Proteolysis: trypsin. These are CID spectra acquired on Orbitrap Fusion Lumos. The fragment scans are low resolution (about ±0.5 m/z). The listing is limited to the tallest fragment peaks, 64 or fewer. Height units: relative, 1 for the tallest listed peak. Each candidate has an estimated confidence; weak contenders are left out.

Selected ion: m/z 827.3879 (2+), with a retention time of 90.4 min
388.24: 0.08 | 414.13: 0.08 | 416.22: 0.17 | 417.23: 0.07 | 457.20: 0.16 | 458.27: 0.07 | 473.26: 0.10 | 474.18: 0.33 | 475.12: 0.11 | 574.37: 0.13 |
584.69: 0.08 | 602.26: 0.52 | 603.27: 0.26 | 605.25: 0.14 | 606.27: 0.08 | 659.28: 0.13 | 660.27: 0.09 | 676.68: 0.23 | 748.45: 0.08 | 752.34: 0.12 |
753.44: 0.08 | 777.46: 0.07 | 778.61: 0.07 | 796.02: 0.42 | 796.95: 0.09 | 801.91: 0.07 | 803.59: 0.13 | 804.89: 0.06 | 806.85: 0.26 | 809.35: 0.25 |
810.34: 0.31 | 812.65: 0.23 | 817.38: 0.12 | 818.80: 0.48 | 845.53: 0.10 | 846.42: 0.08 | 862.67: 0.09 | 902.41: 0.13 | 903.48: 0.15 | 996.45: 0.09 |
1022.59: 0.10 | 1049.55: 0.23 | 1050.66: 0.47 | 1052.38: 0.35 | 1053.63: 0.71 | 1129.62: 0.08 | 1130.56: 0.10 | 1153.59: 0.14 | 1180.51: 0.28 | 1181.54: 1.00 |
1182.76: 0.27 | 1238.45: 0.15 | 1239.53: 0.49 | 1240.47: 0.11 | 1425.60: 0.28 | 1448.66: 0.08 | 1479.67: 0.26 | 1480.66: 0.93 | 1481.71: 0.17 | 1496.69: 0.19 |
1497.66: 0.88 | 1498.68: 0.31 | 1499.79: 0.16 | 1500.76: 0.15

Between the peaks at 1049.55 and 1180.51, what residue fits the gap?
The residue mass of methionine (M) is 131.04, which matches the gap of 130.96.

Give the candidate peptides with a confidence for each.
#1 [+229.1629]-WGEGWGFMPSDR (0.99)

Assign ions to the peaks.
m/z 388.24: a(1)
m/z 416.22: b(1)
m/z 417.23: b(1) isotope
m/z 457.20: y(4)-NH3
m/z 473.26: b(2)
m/z 474.18: y(4)
m/z 475.12: y(4) isotope
m/z 574.37: a(3)
m/z 602.26: b(3)
m/z 603.27: b(3) isotope
m/z 605.25: y(5)
m/z 659.28: b(4)
m/z 752.34: y(6)
m/z 809.35: y(7)
m/z 817.38: a(5)
m/z 845.53: b(5)
m/z 902.41: b(6)
m/z 1049.55: b(7)
m/z 1052.38: y(9)
m/z 1180.51: b(8)
m/z 1181.54: y(10)
m/z 1238.45: y(11)
m/z 1479.67: b(11)

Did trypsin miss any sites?
None present.

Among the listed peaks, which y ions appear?
y4, y5, y6, y7, y9, y10 and y11.

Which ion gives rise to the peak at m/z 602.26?
mz=602.26; ion=b(3); description=the first 3 residues (WGE), charge 1+

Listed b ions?
b1, b2, b3, b4, b5, b6, b7, b8 and b11.